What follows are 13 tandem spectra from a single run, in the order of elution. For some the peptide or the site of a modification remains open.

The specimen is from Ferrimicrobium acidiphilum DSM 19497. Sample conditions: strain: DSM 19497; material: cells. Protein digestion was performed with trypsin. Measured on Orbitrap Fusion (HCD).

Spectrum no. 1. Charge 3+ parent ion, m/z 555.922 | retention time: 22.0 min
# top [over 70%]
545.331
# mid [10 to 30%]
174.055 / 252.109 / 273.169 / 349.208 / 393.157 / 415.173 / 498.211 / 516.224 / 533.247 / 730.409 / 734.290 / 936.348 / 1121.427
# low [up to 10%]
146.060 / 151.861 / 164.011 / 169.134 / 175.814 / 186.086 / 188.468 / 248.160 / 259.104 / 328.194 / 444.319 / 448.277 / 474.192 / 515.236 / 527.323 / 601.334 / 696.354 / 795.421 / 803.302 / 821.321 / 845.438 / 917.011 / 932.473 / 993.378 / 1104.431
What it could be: {"HNYTW(diox)SDGQPVTTK": "fairly confident, 90%"}
Interpreted peaks: 186.086 internal GQ, 248.160 y2+, 252.109 b2+, 273.169 y5++, 328.194 y6-H2O++, 349.208 y3+, 415.173 b3+, 448.277 y4+, 498.211 b4-H2O+, 516.224 b4+, 527.323 y5-H2O+, 545.331 y5+, 730.409 y7+, 734.290 b5+, 821.321 b6+, 845.438 y8+, 932.473 y9+, 936.348 b7+, 993.378 b8+, 1121.427 b9+

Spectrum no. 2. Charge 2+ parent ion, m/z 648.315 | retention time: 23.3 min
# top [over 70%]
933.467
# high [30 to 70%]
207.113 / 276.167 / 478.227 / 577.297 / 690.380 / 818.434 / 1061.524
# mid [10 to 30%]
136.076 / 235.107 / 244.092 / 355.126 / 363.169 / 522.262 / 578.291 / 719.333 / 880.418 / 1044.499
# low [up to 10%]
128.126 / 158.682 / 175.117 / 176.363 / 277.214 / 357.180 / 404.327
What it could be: {"AYQN(deam)QLVSDTR": "confident, 98%"}
Interpreted peaks: 136.076 imm(Y), 175.117 y1+, 207.113 a2+, 235.107 b2+, 244.092 internal QN(deam), 276.167 y2+, 357.180 internal N(deam)QL, 363.169 b3+, 478.227 y4+, 522.262 y9-H2O++, 577.297 y5+, 690.380 y6+, 719.333 b6+, 818.434 y7+, 933.467 y8+, 1044.499 y9-NH3+, 1061.524 y9+

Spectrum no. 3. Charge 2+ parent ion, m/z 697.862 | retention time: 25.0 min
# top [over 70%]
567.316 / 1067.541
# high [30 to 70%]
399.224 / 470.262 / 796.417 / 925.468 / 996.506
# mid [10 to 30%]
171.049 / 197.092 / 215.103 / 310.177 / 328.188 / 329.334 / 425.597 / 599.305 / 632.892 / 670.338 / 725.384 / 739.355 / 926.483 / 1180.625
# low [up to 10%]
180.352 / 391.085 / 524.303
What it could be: {"(+26)-TSIAAEASAPPPEK": "fairly confident, 85%"}
Interpreted peaks: 197.092 b2-H2O+, 215.103 b2+, 310.177 b3-H2O+, 328.188 b3+, 399.224 b4+, 470.262 b5+, 567.316 y5+, 599.305 b6+, 670.338 b7+, 725.384 y7+, 739.355 b8-H2O+, 796.417 y8+, 925.468 b10+, 996.506 y10+, 1067.541 y11+, 1180.625 y12+

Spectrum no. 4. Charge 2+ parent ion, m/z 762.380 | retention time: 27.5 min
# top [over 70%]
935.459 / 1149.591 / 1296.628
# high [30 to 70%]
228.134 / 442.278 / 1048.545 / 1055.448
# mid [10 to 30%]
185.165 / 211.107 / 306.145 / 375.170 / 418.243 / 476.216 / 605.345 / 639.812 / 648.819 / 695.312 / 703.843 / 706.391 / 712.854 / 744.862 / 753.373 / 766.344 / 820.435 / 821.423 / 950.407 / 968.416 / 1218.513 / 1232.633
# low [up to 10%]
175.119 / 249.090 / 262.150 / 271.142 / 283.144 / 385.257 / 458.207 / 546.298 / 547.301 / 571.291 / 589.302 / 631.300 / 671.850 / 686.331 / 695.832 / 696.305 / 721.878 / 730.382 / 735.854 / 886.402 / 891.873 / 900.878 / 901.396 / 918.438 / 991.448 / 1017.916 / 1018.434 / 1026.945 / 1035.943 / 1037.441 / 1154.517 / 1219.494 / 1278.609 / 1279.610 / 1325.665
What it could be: {"VQM(ox)TLNN(deam)TYGPLR": "tentative, 55%", "VQM(ox)TLN(deam)NTYGPLR": "tentative, 45%"}
The fragments leave the site open.
Interpreted peaks, taking the likeliest candidate: 175.119 y1+, 211.107 b2-NH3+, 228.134 b2+, 249.090 internal M(ox)T, 375.170 b3+, 385.257 y3+, 442.278 y4+, 458.207 b4-H2O+, 476.216 b4+, 571.291 b5-H2O+, 589.302 b5+, 605.345 y5+, 639.812 y11-H2O++, 648.819 y11++, 703.843 y12-H2O++, 706.391 y6+, 712.854 y12++, 730.382 precursor-CH4SO++, 753.373 precursor-H2O++, 821.423 y7+, 918.438 y8-NH3+, 935.459 y8+, 1048.545 y9+, 1149.591 y10+, 1232.633 y11-CH4SO+, 1278.609 y11-H2O+, 1279.610 y11-NH3+, 1296.628 y11+

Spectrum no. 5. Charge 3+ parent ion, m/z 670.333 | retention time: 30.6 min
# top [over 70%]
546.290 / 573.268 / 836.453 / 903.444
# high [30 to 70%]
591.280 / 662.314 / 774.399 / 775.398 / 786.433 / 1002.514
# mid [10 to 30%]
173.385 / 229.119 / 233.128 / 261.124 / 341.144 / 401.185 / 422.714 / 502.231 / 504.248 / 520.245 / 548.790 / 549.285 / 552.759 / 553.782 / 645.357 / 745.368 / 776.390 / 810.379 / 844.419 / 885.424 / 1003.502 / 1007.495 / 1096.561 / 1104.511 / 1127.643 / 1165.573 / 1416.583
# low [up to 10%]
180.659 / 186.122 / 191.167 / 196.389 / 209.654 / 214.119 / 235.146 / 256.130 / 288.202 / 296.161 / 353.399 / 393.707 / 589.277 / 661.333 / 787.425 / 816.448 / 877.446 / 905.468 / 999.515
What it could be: {"(cam)-PTYTAPGVYVEEVPSSQK": "tentative, 45%"}
Interpreted peaks: 229.119 internal VE, 256.130 b2+, 401.185 b3-H2O+, 502.231 b4-H2O+, 520.245 b4+, 546.290 y5+, 573.268 b5-H2O+, 591.280 b5+, 645.357 y6+, 661.333 y12++, 745.368 y14++, 774.399 y7+, 844.419 b8+, 877.446 y16++, 885.424 y8-H2O+, 903.444 y8+, 1002.514 y9+, 1007.495 b9+, 1165.573 y10+

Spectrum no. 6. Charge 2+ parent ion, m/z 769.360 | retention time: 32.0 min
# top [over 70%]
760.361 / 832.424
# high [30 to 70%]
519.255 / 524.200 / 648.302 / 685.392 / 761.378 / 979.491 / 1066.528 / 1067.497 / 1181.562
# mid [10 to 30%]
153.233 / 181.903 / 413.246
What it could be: {"QDLDSFALQ(deam)SQ(deam)QR": "tentative, 60%", "QDLDSFALQ(deam)SQQ(deam)R": "tentative, 40%"}
The fragments leave the site open.
Interpreted peaks, taking the likeliest candidate: 519.255 y4+, 648.302 y5+, 760.361 precursor-H2O++, 761.378 y6+, 832.424 y7+, 979.491 y8+, 1066.528 y9+, 1181.562 y10+

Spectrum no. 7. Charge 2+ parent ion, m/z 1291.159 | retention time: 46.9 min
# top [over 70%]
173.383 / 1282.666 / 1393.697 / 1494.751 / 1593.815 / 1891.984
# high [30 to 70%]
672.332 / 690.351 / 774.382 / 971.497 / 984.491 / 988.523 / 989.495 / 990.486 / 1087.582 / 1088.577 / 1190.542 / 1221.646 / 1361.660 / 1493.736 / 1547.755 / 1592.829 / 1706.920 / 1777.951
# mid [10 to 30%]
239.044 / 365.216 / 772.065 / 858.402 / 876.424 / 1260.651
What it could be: {"YPNTTINAIVTGDGQSTLGALQ(deam)AFK": "tentative, 45%", "YPNTTINAIVTGDGQ(deam)STLGALQAFK": "doubtful, 35%"}
The fragments leave the site open.
Interpreted peaks, taking the likeliest candidate: 365.216 y3+, 672.332 b6-H2O+, 690.351 b6+, 858.402 b8-NH3+, 971.497 b9-NH3+, 988.523 b9+, 1087.582 b10+, 1221.646 y12+, 1282.666 precursor-NH3++, 1393.697 y14+, 1494.751 y15+, 1593.815 y16+, 1706.920 y17+, 1777.951 y18+, 1891.984 y19+

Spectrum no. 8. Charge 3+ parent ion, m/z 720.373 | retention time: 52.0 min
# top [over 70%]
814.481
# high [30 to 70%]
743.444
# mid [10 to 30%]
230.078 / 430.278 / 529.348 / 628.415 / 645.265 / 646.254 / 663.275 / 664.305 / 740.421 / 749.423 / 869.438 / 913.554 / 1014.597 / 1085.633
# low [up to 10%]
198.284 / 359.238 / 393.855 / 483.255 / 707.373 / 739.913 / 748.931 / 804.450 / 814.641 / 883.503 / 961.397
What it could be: {"N(deam)NFGTQPNSLATVADVVAALR": "tentative, 50%", "NN(deam)FGTQPNSLATVADVVAALR": "tentative, 40%", "NNFGTQ(deam)PNSLATVADVVAALR": "doubtful, 5%"}
The fragments leave the site open.
Interpreted peaks, taking the likeliest candidate: 230.078 b2+, 359.238 y3+, 430.278 y4+, 483.255 internal PNSLA, 529.348 y5+, 628.415 y6+, 645.265 b6-H2O+, 646.254 b6-NH3+, 663.275 b6+, 743.444 y7+, 748.931 y15++, 804.450 y16-NH3++, 814.481 y8+, 913.554 y9+, 961.397 b9+, 1014.597 y10+, 1085.633 y11+

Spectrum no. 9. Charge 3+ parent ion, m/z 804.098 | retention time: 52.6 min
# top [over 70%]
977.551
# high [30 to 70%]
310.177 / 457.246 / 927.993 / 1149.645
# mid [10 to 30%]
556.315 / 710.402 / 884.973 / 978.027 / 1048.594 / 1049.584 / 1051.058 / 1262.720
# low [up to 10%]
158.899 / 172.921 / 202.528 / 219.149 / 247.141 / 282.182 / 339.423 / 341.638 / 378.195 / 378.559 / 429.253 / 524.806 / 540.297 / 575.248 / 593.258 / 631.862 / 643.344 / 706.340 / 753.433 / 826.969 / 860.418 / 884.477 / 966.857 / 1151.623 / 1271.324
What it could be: {"VN(-nh3)IFVSDFGSVLTAPAVAVGQAHK": "leaning, 70%"}
Interpreted peaks: 282.182 a3+, 310.177 b3+, 429.253 a4+, 457.246 b4+, 524.806 y11++, 540.297 y5+, 556.315 b5+, 631.862 y13++, 643.344 b6+, 710.402 y7+, 753.433 y16++, 826.969 y17++, 884.477 y18++, 884.973 y18++ isotope, 927.993 y19++, 977.551 y10+, 1048.594 y11+, 1051.058 y21++, 1149.645 y12+, 1262.720 y13+

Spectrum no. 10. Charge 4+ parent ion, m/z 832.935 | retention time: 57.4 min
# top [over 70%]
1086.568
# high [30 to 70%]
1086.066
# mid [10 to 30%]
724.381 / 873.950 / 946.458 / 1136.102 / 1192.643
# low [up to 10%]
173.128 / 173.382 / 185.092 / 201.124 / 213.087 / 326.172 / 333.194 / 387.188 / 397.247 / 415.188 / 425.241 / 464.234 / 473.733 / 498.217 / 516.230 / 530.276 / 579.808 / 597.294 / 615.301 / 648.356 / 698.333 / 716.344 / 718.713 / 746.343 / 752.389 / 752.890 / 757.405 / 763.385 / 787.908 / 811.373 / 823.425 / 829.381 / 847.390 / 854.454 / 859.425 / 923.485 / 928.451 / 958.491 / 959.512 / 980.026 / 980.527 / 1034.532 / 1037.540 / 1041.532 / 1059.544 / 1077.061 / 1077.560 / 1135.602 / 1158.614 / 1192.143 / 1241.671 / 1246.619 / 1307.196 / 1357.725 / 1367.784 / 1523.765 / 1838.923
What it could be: {"SIADEVTMVIVPDLVTAATRPDGTIDLAMWK": "confident, 99%"}
Interpreted peaks: 173.128 a2+, 185.092 internal PD-CO, 201.124 b2+, 213.087 internal PD, 326.172 internal PDL, 333.194 y2+, 387.188 b4+, 415.188 internal ADEV, 425.241 internal IVPD, 464.234 y3+, 498.217 b5-H2O+, 516.230 b5+, 597.294 b6-H2O+, 615.301 b6+, 648.356 y5+, 698.333 b7-H2O+, 716.344 b7+, 724.381 y20+++, 752.389 y13++, 752.890 y13++ isotope, 757.405 y21+++, 763.385 y6+, 787.908 y14++, 823.425 y15++, 829.381 b8-H2O+, 847.390 b8+, 873.950 y16++, 923.485 y17++, 928.451 b9-H2O+, 946.458 b9+, 959.512 y8-H2O+, 980.026 y18++, 980.527 y18++ isotope, 1034.532 y9+, 1037.540 y19++, 1041.532 b10-H2O+, 1059.544 b10+, 1077.061 y20-H2O++, 1077.560 y20-NH3++, 1086.066 y20++, 1086.568 y20++ isotope, 1135.602 y21++, 1136.102 y21++ isotope, 1158.614 b11+, 1192.143 y22++, 1192.643 y22++ isotope, 1241.671 y23++, 1246.619 y11+, 1307.196 y24++, 1357.725 y25++

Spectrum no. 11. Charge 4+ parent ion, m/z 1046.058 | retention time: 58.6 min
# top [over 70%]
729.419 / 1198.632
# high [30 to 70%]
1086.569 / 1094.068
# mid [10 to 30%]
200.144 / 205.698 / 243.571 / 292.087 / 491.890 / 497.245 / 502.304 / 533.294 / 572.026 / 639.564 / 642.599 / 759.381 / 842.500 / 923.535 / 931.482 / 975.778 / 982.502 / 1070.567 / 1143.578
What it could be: {"LTELLKQDQ(deam)GAPLSVAEQVVSIFAGTN(deam)GLLDELPVADVTK": "doubtful, 25%", "LTELLKQ(deam)DQGAPLSVAEQVVSIFAGTN(deam)GLLDELPVADVTK": "doubtful, 25%", "LTELLKQDQ(deam)GAPLSVAEQ(deam)VVSIFAGTNGLLDELPVADVTK": "doubtful, 5%"}
The fragments leave the site open.
Interpreted peaks, taking the likeliest candidate: 533.294 y5+, 729.419 y7+, 842.500 y8+, 1070.567 b9+, 1086.569 y10+, 1198.632 b11+

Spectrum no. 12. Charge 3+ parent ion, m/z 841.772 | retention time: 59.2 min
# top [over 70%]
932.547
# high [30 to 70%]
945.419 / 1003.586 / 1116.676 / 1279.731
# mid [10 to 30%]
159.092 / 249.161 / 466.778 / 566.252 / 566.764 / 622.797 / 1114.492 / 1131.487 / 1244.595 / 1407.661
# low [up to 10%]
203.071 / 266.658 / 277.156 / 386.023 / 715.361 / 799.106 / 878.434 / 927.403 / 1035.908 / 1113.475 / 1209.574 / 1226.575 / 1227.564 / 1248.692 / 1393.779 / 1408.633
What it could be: {"QITSDAVN(deam)DWLYIAPFITVIDK": "leaning, 75%", "Q(deam)ITSDAVNDWLYIAPFITVIDK": "doubtful, 10%"}
The fragments leave the site open.
Interpreted peaks, taking the likeliest candidate: 159.092 imm(W), 249.161 internal LY-CO, 277.156 internal LY, 466.778 y8++, 715.361 b7+, 927.403 b9-H2O+, 932.547 y8+, 945.419 b9+, 1003.586 y9+, 1113.475 b10-H2O+, 1116.676 y10+, 1131.487 b10+, 1226.575 b11-H2O+, 1227.564 b11-NH3+, 1244.595 b11+, 1279.731 y11+, 1407.661 b12+

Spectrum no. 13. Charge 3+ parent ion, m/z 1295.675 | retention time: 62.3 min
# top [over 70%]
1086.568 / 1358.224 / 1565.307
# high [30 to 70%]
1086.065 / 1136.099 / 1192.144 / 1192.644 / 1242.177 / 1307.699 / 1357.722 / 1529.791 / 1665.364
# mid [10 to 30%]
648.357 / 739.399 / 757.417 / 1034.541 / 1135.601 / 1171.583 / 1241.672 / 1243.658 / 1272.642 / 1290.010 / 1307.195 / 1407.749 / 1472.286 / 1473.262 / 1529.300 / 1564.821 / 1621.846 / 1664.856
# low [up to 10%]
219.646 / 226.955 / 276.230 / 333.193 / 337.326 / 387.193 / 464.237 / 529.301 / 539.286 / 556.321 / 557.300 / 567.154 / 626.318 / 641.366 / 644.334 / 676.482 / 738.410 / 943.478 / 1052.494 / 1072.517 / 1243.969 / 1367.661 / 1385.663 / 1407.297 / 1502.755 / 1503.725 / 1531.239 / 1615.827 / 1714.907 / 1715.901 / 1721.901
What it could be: {"TGIN(deam)GLSIADEVTMVIVPDLVTAATRPDGTIDLAMWK": "leaning, 70%"}
Interpreted peaks: 333.193 y2+, 387.193 b4+, 464.237 y3+, 529.301 a6+, 539.286 b6-H2O+, 557.300 b6+, 626.318 b7-H2O+, 644.334 b7+, 648.357 y5+, 739.399 b8-H2O+, 757.417 b8+, 943.478 b10+, 1034.541 y9+, 1072.517 b11+, 1086.065 y20++, 1086.568 y20++ isotope, 1135.601 y21++, 1136.099 y21++ isotope, 1171.583 b12+, 1192.144 y22++, 1192.644 y22++ isotope, 1241.672 y23++, 1242.177 y23++ isotope, 1272.642 b13+, 1290.010 precursor-NH3+++, 1307.195 y24++, 1307.699 y24++ isotope, 1357.722 y25++, 1358.224 y25++ isotope, 1385.663 b14-H2O+, 1502.755 b15+, 1529.300 y28++, 1564.821 y29++, 1615.827 b16+, 1664.856 y31++, 1665.364 y31++ isotope, 1714.907 b17+, 1715.901 b17+ isotope